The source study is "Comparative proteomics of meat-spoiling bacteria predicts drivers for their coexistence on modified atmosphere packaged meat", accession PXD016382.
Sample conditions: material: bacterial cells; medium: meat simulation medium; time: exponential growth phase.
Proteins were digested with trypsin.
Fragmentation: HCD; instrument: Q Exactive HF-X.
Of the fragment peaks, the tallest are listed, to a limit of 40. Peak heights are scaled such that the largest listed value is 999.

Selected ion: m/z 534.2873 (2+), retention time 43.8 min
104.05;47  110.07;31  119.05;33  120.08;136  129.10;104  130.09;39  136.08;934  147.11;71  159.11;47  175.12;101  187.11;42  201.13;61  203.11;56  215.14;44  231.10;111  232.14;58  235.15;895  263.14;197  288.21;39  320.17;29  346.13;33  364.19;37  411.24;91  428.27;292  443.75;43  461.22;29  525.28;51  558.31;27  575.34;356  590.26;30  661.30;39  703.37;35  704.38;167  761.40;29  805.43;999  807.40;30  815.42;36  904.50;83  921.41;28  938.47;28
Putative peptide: YVTEFPGVR, probability 99%
Mods: none; Chemical formula: C50H74N12O14; Monoisotopic mass: 1066.5447 Da; Mass error: +14.3 ppm; Backbone bonds with an ion: 6 of 8; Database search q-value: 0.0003; Order taken from the database: P6-V8
Fragment ions: [(120.08, "imm. F"), (136.08, "imm. Y"), (175.12, "y(1)"), (201.13, "VT internal"), (203.11, "TE-CO internal"), (231.10, "TE internal"), (235.15, "a(2)"), (263.14, "b(2)"), (364.19, "b(3)"), (411.24, "y(4)-NH3"), (428.27, "y(4)"), (443.75, "y(8)-H2O 2+"), (525.28, "precursor-H2O 2+"), (558.31, "y(5)-NH3"), (575.34, "y(5)"), (704.38, "y(6)"), (805.43, "y(7)"), (904.50, "y(8)")]